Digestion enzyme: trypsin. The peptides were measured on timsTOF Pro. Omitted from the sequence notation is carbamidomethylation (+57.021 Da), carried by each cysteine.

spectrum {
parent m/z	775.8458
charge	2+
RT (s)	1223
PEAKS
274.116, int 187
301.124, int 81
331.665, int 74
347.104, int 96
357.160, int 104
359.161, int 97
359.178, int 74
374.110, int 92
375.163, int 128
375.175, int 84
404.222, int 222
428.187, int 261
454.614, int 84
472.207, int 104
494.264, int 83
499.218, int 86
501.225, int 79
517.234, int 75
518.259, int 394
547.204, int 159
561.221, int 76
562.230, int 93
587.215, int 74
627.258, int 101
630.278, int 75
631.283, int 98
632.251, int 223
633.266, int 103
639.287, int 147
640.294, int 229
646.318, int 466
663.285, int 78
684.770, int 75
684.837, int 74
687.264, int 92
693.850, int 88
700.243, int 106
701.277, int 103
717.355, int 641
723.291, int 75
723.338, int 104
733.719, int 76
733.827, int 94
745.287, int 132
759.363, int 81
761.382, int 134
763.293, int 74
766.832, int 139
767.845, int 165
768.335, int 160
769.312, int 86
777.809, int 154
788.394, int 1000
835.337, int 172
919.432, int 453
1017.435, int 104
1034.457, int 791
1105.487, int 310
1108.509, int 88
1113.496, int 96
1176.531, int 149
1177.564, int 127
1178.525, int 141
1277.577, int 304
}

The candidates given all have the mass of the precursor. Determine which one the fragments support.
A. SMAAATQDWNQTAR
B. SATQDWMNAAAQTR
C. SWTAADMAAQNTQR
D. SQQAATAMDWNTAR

Answer: C

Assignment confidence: confident
What each peak is: 274.116 b2, 375.163 b3, 404.222 y3, 428.187 b4-H2O, 472.207 int QNTQ, 499.218 b5-H2O, 517.234 b5, 518.259 y4, 639.287 y12^2, 646.318 y5, 717.355 y6, 745.287 b7-H2O, 763.293 b7, 766.832 precursor-H2O^2, 788.394 y7, 919.432 y8, 1017.435 y9-NH3, 1034.457 y9, 1105.487 y10, 1176.531 y11, 1277.577 y12